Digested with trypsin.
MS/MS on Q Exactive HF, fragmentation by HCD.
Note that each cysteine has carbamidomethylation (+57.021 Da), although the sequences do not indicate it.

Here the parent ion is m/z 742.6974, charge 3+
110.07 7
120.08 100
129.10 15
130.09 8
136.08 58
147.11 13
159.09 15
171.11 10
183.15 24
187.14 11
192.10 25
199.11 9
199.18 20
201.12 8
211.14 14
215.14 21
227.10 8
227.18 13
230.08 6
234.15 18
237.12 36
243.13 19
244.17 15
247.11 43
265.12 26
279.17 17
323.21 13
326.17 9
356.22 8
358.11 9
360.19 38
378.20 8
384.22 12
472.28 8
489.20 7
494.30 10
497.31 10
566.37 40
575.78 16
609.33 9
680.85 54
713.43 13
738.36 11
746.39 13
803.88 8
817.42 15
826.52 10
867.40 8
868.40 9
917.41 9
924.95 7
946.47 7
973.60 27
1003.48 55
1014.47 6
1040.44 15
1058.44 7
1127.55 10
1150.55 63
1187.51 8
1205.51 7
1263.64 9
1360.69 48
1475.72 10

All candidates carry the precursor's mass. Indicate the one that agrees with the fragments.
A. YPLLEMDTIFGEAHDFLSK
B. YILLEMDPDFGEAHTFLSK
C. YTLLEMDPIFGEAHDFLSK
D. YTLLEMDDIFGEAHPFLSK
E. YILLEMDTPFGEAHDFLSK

Candidate C.

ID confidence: 99%
Labelled peaks: 147.11 y1, 234.15 y2, 494.30 y4, 609.33 y5, 746.39 y6, 817.42 y7, 946.47 y8, 1003.48 y9, 1150.55 y10, 575.78 y10^2, 1263.64 y11, 1360.69 y12, 680.85 y12^2, 1475.72 y13, 738.36 y13^2, 803.88 y14^2, 868.40 y15^2, 924.95 y16^2, 265.12 b2, 378.20 b3, 129.10 y1-18, 130.09 y1-17, 247.11 b2-18, 360.19 b3-18, 237.12 a2, 183.15 internal PI-28, 187.14 internal TL-28, 199.18 internal LL-28, 201.12 internal LS, 211.14 internal PI, 215.14 internal TL, 227.18 internal LL, 243.13 internal LE, 326.17 internal DPI, 356.22 internal LLE, 489.20 internal LEMD, 110.07 imm. H, 120.08 imm. F, 136.08 imm. Y